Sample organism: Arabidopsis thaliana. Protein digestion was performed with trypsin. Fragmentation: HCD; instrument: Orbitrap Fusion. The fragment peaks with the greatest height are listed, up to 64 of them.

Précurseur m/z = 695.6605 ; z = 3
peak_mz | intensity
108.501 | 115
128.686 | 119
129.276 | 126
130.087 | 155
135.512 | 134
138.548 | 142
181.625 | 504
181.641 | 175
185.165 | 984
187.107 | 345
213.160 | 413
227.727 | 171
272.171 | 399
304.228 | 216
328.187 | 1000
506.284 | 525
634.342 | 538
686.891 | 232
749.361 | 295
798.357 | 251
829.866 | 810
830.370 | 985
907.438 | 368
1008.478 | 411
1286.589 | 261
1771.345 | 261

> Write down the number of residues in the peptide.
The peptide is 18 residues long.

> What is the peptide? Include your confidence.
LVDVPEM[Oxidation]NYTSADQPHPR
Probability: 99%

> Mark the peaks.
y2+ = 272.171, y4+ = 506.284, y5+ = 634.342, y6+ = 749.361, y8+ = 907.438, y9+ = 1008.478, y14++ = 829.866, b2+ = 213.160, b3+ = 328.187, a2+ = 185.165, y14++ M+1 = 830.370

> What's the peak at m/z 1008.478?
At m/z 1008.478: y9+, corresponding to the last 9 residues (TSADQPHPR), charge 1+.

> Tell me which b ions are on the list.
b2 and b3.